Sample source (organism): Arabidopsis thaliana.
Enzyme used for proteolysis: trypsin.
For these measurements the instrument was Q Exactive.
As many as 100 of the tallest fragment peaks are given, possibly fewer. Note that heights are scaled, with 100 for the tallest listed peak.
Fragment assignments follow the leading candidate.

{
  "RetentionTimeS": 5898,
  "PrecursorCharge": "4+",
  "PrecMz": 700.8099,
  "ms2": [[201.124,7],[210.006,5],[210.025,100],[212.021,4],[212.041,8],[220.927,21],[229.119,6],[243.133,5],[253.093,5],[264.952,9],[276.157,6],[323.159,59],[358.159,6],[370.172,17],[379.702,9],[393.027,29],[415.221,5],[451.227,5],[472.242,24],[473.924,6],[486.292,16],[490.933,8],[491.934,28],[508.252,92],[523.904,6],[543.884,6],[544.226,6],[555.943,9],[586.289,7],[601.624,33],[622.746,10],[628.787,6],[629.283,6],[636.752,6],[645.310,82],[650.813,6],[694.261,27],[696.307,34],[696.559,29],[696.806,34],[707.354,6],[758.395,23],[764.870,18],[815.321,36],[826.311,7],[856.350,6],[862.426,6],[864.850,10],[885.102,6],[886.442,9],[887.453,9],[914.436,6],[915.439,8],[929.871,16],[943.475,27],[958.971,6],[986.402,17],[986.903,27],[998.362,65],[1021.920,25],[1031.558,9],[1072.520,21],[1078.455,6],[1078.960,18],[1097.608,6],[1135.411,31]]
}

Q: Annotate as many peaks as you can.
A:
451.227 y(3)
508.252 y(4)
645.310 y(5)
323.159 y(5)++
758.395 y(6)
379.702 y(6)++
415.221 y(7)++
886.442 y(8)
943.475 y(9)
472.242 y(9)++
1072.520 y(10)
586.289 y(11)++
650.813 y(12)++
707.354 y(13)++
764.870 y(14)++
555.943 y(15)+++
601.624 y(16)+++
628.787 y(22)++++
826.311 b(6)
998.362 b(8)
1135.411 b(9)
636.752 b(10)++
694.261 b(11)++
815.321 b(13)++
543.884 b(13)+++
864.850 b(14)++
986.402 b(17)++
1021.920 b(18)++
1078.455 b(19)++
856.350 b(14)-NH3++
696.307 precursor-H2O++++
696.559 precursor-NH3++++
201.124 int. DI-CO
229.119 int. DI
243.133 int. IE
253.093 int. DH
358.159 int. DIE
696.806 precursor-NH3++++ isotope
887.453 y(8) isotope
986.903 b(17)++ isotope

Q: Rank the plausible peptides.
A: [Acetyl]-MDDRHEGDHHDIEVEGGALHGFER, firm, 99%